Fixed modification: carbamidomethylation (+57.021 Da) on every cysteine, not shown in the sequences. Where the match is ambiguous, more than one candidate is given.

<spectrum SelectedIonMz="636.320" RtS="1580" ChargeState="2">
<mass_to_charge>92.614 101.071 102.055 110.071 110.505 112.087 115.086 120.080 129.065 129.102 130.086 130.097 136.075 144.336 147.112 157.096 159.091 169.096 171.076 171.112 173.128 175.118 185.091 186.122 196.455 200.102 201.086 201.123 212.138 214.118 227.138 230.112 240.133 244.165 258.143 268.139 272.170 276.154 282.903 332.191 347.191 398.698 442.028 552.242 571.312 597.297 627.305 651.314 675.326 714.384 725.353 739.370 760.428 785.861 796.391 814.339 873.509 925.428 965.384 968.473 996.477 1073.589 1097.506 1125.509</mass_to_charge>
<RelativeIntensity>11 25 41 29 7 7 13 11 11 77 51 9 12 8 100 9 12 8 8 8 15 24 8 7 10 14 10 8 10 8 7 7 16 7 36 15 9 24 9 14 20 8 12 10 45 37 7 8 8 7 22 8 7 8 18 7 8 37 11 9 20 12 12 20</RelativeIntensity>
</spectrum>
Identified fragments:
y1: 147.112
y2: 276.154
y3: 347.191
y6: 675.326
b2: 268.139
b5: 597.297
b6: 725.353
b7: 796.391
b7++: 398.698
b8: 925.428
b9: 996.477
b10: 1125.509
y1-H2O: 129.102
y1-NH3: 130.086
y2-H2O: 258.143
a9: 968.473
p-H2O++: 627.305
imm Q: 101.071
imm E: 102.055
imm R-NH3: 112.087
Sequence: [Gln->pyro-Glu]-QRITDQAEAEK (prob. 0.90)
Modified residues: cyclisation to pyroglutamate on the N-terminus; Elemental formula: C52H86N16O21; Theoretical neutral mass: 1270.6153 Da; Intensity explained: 54%; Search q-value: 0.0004; Source protein: Major vault protein (MVP, A0A671WGR6); Position in protein: 712-722; Protein's organism: Sparus aurata; Precursor neutral mass: 1270.625 Da; Order not shown by the fragments: Q1-R2, I3-D5

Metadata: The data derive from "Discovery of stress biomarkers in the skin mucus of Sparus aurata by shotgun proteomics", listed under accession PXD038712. Sample species: Sparus aurata. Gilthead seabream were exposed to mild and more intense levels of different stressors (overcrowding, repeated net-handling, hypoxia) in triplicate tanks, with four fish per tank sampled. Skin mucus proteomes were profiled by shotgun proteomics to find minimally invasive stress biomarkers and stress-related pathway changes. Sample details: material: skin mucus; treatment: hypoxia. Enzyme: trypsin. The spectra were recorded on Q Exactive.